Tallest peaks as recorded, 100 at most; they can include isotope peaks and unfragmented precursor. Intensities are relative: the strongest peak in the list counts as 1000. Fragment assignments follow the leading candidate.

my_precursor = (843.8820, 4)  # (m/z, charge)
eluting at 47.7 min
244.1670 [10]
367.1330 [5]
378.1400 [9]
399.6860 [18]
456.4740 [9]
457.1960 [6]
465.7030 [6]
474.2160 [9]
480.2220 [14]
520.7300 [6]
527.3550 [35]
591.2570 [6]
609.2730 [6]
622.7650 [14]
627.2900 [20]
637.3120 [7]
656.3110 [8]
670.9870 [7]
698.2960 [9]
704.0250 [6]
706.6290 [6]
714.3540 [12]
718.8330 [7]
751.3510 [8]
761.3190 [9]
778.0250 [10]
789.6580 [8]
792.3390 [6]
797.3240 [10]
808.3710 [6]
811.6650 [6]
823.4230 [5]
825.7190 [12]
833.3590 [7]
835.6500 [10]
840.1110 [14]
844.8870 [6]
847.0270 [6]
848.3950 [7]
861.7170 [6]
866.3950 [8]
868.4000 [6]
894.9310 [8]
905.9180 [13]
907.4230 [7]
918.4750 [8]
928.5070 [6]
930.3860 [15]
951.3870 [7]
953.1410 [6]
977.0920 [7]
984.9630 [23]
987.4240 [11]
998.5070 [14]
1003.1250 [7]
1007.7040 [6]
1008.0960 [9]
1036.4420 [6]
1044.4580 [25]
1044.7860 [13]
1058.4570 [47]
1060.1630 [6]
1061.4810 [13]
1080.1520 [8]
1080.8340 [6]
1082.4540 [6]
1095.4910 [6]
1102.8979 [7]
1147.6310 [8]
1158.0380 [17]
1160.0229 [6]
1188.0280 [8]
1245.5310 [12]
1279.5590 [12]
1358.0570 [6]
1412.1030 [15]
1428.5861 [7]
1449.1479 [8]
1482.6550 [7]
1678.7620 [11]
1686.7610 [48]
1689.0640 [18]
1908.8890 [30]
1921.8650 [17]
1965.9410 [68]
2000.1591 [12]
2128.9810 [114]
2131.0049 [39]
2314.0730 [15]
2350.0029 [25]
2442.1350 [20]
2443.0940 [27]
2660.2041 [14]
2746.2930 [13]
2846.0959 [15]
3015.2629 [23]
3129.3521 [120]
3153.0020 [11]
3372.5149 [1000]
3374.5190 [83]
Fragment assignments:
| m/z | ion |
|---|---|
| 244.17 | y2 +PK |
| 527.36 | y5 +LGI |
| 998.51 | y10 |
| 1908.89 | y19 |
| 1965.94 | y20 +G |
| 2128.98 | y21 +Y |
| 1158.04 | y22^2 +W |
| 2443.09 | y23 +Q |
| 1279.56 | y24^2 +D |
| 367.13 | b4 |
| 480.22 | b5 +I |
| 627.29 | b6 +F |
| 930.39 | b9 +STD |
| 465.70 | b9^2 |
| 1058.46 | b10 +Q |
| 622.77 | b11^2 +W |
| 3129.35 | b30 |
| 868.40 | y17-NH3^2 |
| 609.27 | b6-H2O |
| 520.73 | b10-H2O^2 |
| 1686.76 | precursor^2 |
| 3372.51 | precursor |
ID: HGGDIFSTDQWYGVGTGLTNETAGNNDLGIPK + a calcium ion in place of two protons (+37.947 Da) (site open)
Estimated probability: 0.40
Precursor neutral mass: 3371.499 Da

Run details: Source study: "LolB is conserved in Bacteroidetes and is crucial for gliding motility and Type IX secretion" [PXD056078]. Source species: Flavobacterium johnsoniae. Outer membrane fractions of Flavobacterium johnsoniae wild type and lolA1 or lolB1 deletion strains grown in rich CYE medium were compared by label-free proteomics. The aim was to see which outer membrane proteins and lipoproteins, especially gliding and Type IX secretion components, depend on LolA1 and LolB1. The digest was prepared with trypsin. Recorded on timsTOF Pro.